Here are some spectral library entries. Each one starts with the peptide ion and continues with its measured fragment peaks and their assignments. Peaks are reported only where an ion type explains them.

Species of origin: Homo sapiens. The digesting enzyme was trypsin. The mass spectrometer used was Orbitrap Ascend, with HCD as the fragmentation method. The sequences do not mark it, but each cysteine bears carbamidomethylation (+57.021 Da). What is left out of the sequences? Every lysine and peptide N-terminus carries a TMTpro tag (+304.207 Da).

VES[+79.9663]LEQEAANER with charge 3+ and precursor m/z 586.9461
175.119; 255 y(1)+
240.097; 183 internal EQ-H2O
258.108; 176 internal EQ
304.161; 103 y(2)+
305.214; 145 cleaved tag
376.289; 61 a(1)+
401.176; 88 y(3)-NH3+
404.282; 486 b(1)+
418.204; 336 y(3)+
489.241; 560 y(4)+
533.325; 180 b(2)+
560.278; 999 y(5)+
602.347; 425 b(3)-H3PO4+
671.310; 89 y(6)-H2O+
689.320; 775 y(6)+
715.431; 877 b(4)-H3PO4+
799.368; 79 y(7)-H2O+
800.351; 318 y(7)-NH3+
817.378; 632 y(7)+
844.473; 643 b(5)-H3PO4+
928.410; 77 y(8)-H2O+
942.449; 207 b(5)+
946.421; 88 y(8)+
972.532; 83 b(6)-H3PO4+
Confidence: 99%

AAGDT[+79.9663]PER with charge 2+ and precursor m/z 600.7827
158.092; 12 y(1)-NH3+
175.119; 126 y(1)+
227.102; 12 internal PE
376.251; 39 b(1)+
383.203; 14 y(3)-H2O+
384.187; 26 y(3)-NH3+
401.214; 286 y(3)+
447.288; 22 b(2)+
484.251; 90 y(4)-H3PO4+
504.310; 15 b(3)+
551.793; 999 precursor-H3PO4++
591.777; 22 precursor-H2O++
619.337; 105 b(4)+
702.374; 216 b(5)-H3PO4+
727.336; 17 y(7)-H3PO4+
928.473; 22 b(7)-H3PO4+
Confidence: 99%